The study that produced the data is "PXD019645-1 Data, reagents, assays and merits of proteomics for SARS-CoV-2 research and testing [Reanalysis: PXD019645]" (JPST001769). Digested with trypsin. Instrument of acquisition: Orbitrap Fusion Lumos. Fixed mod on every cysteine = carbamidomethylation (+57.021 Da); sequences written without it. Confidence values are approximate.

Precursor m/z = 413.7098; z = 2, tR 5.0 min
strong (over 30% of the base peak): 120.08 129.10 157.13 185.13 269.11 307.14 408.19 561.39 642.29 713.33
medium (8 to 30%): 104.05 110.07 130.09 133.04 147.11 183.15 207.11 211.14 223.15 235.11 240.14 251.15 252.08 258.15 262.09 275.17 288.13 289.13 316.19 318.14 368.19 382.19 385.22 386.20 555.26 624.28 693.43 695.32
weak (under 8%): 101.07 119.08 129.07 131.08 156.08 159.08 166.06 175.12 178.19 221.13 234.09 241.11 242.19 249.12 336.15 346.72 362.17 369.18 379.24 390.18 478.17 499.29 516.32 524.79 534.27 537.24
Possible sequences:
#1 IASFTCK 0.99
Precursor error: -0.5 ppm | Explained intensity: 68% | Measured neutral mass: 825.405 Da | Residues whose order the peaks leave open: none
Fragment annotation: 147.11 (y1), 307.14 (y2), 408.19 (y3), 555.26 (y4), 642.29 (y5), 713.33 (y6), 185.13 (b2), 129.10 (y1-H2O), 130.09 (y1-NH3), 289.13 (y2-H2O), 390.18 (y3-H2O), 624.28 (y5-H2O), 695.32 (y6-H2O), 157.13 (a2), 131.08 (int AS-CO), 159.08 (int AS), 207.11 (int SF-CO), 221.13 (int FT-CO), 234.09 (int TC-CO), 235.11 (int SF), 249.12 (int FT), 262.09 (int TC), 318.14 (int SFT-H2O), 336.15 (int SFT), 120.08 (imm F), 133.04 (imm C(cam))